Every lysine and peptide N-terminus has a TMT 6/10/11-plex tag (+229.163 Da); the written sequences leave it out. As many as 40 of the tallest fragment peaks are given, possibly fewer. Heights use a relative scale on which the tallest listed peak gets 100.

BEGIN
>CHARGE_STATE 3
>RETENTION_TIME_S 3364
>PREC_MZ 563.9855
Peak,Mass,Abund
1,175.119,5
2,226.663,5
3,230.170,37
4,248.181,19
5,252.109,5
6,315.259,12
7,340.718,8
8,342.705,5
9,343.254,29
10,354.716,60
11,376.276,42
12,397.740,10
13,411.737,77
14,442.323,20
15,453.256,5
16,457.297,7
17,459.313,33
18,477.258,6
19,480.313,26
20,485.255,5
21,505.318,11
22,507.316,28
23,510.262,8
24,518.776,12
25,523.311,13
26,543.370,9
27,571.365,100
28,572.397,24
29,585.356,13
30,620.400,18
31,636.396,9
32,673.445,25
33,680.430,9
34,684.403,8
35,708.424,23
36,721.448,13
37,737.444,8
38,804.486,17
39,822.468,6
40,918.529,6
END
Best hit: LVEHNM[Oxidation]TLMK [0.85]; LVEHNMTLM[Oxidation]K [0.10]
Same sequence; the site is what is uncertain.
Modified residues: oxidation on M6 | Chemical formula: C68[13C]8H130N16[15N]2O20S2 | Monoisotopic mass: 1688.9359 Da | Precursor mass error: -0.7 ppm | Intensity explained: 66% | Bonds covered: 9 of 9 | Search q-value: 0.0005 | Source protein: Proline dehydrogenase 1, mitochondrial (slgA, Q04499) | Residues: 148-157 | Precursor neutral mass: 1688.935 Da
Annotation, assuming the first: b3 = 571.365, b5++ = 411.737, b4++ = 354.716, y1 = 376.276, whole tag = 230.170, b1 = 343.254, y2 = 507.316, b4 = 708.424, b2 = 442.323, y3 = 620.400, y5-CH4SO = 804.486, y4 = 721.448, a1 = 315.259, a3 = 543.370, a4 = 680.430, b5 = 822.468, y6-CH4SO = 918.529, HN internal = 252.109, b6++ = 485.255

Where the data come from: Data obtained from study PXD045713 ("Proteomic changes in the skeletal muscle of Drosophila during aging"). Sampled organism(s): Drosophila melanogaster. The protease used was trypsin. MS2 spectra: HCD, acquired on Orbitrap Fusion.